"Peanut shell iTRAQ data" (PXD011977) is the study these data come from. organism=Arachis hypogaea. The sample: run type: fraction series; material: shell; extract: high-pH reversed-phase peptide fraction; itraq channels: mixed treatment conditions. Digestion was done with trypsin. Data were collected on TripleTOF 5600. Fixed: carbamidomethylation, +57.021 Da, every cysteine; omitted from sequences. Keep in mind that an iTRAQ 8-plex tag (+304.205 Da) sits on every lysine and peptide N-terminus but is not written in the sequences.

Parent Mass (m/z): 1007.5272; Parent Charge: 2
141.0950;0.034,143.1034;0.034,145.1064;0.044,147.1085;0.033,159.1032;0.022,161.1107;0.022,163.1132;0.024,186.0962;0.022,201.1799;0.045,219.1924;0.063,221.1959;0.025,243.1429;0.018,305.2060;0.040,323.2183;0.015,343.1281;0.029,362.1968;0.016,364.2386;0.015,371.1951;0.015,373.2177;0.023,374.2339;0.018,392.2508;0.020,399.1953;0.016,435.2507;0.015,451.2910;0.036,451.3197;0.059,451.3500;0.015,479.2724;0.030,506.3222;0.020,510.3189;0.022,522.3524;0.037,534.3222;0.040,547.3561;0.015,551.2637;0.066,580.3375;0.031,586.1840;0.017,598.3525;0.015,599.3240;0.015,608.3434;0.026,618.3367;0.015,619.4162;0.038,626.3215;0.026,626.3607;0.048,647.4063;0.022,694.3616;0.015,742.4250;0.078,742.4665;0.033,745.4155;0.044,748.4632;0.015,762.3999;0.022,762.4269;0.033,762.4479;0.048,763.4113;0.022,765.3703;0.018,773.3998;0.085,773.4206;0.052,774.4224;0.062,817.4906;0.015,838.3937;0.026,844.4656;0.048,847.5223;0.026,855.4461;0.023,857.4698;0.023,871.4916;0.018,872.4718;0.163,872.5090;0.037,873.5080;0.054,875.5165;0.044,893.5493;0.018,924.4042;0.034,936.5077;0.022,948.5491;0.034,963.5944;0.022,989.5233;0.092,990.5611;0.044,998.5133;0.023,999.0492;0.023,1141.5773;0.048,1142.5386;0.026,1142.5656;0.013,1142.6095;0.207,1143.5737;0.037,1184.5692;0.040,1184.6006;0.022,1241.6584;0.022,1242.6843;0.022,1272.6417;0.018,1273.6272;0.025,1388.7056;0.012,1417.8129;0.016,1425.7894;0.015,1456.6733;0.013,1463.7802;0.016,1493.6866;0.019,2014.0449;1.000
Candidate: SSFFVPSTDGYAK
Assignment confidence: 0.99
Lower-ranked matches: none
Modifications: only the fixed ones; Formula: C79[13C]14H140N20[15N]2O27; Precursor error: -13.4 ppm; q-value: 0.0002; Order not fixed by the main ion series: P6-T8, G10-Y11
Assigned peaks: [(392.2508, "b1"), (451.3197, "y1"), (479.2724, "b2"), (522.3524, "y2"), (598.3525, "a3"), (608.3434, "b3-H2O"), (745.4155, "a4"), (773.4206, "b4"), (857.4698, "y5"), (872.4718, "b5"), (1142.6095, "y8"), (1241.6584, "y9"), (1272.6417, "b9")]